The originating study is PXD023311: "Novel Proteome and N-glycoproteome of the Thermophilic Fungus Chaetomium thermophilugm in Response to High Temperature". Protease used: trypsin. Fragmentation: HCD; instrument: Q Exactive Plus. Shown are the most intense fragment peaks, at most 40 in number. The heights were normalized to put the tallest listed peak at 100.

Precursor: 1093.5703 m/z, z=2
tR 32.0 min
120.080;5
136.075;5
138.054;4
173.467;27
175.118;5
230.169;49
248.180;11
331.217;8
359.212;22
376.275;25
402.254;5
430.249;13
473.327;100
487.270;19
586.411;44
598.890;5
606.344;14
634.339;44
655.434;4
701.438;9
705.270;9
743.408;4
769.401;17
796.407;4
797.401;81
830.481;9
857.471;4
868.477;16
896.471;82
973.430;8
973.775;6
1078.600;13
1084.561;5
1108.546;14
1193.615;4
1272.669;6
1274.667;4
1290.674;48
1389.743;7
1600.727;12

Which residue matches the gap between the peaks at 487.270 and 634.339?
The match is phenylalanine (F): gap 147.069, residue mass 147.068.

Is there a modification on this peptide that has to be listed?
Yes; a TMT 6/10/11-plex tag on the N-terminus and a TMT 6/10/11-plex tag on K15.

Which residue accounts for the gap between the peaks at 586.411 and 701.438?
For a gap of 115.027, the match is aspartate (D), with residue mass 115.027.

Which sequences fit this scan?
[+229.1629]-EAGFYVPDTFEDLPK[+229.1629] [very high]

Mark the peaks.
120.080 [Imm-F] | 136.075 [Imm-Y] | 230.169 [cleaved tag] | 331.217 [a1] | 359.212 [b1] | 376.275 [y1] | 402.254 [a2] | 430.249 [b2] | 473.327 [y2] | 487.270 [b3] | 586.411 [y3] | 606.344 [a4] | 634.339 [b4] | 701.438 [y4] | 705.270 [int. PDTFED] | 769.401 [a5] | 797.401 [b5] | 830.481 [y5] | 868.477 [a6] | 896.471 [b6] | 1078.600 [y7] | 1084.561 [precursor-18^2] | 1108.546 [b8] | 1193.615 [y8] | 1272.669 [y9-18] | 1290.674 [y9] | 1389.743 [y10] | 1600.727 [b12]